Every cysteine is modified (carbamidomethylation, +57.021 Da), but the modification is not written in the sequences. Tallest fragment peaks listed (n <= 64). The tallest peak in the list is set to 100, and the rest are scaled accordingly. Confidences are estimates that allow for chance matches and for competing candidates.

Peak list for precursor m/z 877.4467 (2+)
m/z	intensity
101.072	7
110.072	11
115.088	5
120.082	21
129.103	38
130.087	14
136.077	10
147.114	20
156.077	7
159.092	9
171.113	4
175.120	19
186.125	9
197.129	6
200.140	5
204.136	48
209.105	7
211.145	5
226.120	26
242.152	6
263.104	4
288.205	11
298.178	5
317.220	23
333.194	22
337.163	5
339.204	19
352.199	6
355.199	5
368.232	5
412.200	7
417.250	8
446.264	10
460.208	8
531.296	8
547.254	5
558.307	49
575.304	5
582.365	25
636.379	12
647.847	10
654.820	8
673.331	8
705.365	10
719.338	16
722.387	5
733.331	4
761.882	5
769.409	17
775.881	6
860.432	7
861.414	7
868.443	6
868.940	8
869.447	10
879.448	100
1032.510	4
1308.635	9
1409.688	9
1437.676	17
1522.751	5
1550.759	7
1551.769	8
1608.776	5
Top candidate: TDKDGRPVYFEELGK
How sure: near certain
Other contenders: none found
PTMs: none
Elemental formula: C78H120N20O26
Monoisotopic mass: 1752.8683 Da
Bonds covered: 11 of 14
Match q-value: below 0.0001
Source protein: SEC14 cytosolic factor (SEC14, P46250)
Residues: 114-128
Taxon: Candida albicans
Neutral mass: 1752.879 Da
Fragment ions:
ion	m/z
y1+	147.114
y2+	204.136
y3+	317.220
y4+	446.264
y5+	575.304
y11++	647.847
y12++	705.365
y13++	769.409
b4+	460.208
b6+	673.331
b8+	869.447
b9+	1032.510
b11+	1308.635
b11++	654.820
b12+	1437.676
b12++	719.338
b13+	1550.759
b13++	775.881
y1-H2O+	129.103
y1-NH3+	130.087
y2-H2O+	186.125
a12+	1409.688
p-H2O++	868.443
p-NH3++	868.940
F immonium	120.082
Y immonium	136.077
b13+ isotope	1551.769

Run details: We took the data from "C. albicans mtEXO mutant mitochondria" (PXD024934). The specimen is from Candida albicans. Conditions of this sample: material: isolated mitochondria; extract: FASP trypsin digest. Protease: trypsin. Instrument: LTQ Orbitrap Elite (fragmentation by HCD).